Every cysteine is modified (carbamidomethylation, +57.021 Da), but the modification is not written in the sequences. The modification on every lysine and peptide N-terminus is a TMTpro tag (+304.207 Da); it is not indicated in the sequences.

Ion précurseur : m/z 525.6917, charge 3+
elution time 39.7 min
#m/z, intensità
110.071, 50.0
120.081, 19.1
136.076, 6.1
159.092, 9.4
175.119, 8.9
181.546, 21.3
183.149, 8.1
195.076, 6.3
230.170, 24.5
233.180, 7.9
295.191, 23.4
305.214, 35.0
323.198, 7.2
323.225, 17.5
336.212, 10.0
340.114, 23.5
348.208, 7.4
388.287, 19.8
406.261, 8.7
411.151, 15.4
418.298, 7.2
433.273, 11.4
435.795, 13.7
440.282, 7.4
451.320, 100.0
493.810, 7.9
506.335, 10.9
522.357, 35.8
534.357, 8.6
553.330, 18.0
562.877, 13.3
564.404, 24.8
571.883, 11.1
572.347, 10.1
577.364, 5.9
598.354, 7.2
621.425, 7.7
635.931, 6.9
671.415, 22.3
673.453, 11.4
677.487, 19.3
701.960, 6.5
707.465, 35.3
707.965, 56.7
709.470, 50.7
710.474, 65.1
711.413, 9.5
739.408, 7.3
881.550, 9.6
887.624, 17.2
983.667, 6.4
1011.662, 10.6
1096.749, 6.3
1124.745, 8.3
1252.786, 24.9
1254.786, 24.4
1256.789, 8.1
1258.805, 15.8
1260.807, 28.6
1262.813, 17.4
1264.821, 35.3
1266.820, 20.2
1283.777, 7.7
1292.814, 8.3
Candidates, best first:
1. QRVPILLK (very high, 99%)
Error: +0.2 ppm | Intensity explained: 29% | Bond coverage: 6 of 7 | Protein's organism: Mus musculus | Measured neutral mass: 1574.053 Da | Residues the ladder does not order: P4-I5
Assigned peaks: y1 = 451.320, y2 = 564.404, y3 = 677.487, y5 = 887.624, b1 = 433.273, b2++ = 295.191, b6 = 1011.662, b6++ = 506.335, b7 = 1124.745, b7++ = 562.877, b2-NH3 = 572.347, b3-NH3 = 671.415, b3-NH3++ = 336.212, b5-NH3 = 881.550, a6 = 983.667, a7 = 1096.749, whole tag = 305.214

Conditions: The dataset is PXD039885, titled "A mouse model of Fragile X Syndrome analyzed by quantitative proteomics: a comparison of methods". The sample is from Mus musculus. Sample conditions: material: cerebellum; tmt mix: wild type and Fmr1 knockout. Enzyme used for proteolysis: trypsin. Fragmentation: HCD; instrument: Orbitrap Eclipse.